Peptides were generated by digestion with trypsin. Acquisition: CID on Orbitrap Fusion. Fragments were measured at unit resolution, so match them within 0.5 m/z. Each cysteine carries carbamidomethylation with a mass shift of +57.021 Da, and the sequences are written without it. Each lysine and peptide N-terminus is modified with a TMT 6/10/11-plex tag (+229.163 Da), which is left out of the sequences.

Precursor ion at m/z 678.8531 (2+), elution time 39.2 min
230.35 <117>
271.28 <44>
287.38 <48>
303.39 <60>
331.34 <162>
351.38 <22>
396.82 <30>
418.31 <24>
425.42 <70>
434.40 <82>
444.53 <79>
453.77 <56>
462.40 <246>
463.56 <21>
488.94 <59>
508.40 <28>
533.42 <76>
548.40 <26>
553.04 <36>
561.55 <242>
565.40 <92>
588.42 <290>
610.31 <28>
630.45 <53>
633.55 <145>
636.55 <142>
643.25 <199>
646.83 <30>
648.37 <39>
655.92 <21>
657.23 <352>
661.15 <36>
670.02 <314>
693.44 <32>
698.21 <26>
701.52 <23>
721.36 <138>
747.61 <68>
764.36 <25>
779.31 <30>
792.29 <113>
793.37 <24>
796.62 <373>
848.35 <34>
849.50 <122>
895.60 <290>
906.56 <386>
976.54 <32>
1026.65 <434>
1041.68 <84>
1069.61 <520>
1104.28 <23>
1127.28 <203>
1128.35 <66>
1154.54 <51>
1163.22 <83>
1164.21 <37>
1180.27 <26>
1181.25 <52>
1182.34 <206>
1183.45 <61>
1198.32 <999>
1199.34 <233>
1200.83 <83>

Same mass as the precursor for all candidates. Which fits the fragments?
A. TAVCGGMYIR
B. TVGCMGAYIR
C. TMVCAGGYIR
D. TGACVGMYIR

TMVCAGGYIR, choice C. b and y ions matched in the spectrum: 6 for A, 5 for B, 15 for C and 5 for D.

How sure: firm
Labelled peaks: 271.28 is y_2-NH3, 303.39 is a_1, 331.34 is b_1, 434.40 is a_2 or y_3-NH3, 462.40 is b_2, 463.56 is b_2 iso1, 508.40 is y_4, 533.42 is a_3, 548.40 is y_5-NH3, 561.55 is b_3, 565.40 is y_5, 636.55 is y_6, 670.02 is prec-H2O 2+, 693.44 is a_4, 721.36 is b_4, 796.62 is y_7, 849.50 is b_6, 895.60 is y_8, 906.56 is b_7, 1026.65 is y_9, 1069.61 is b_8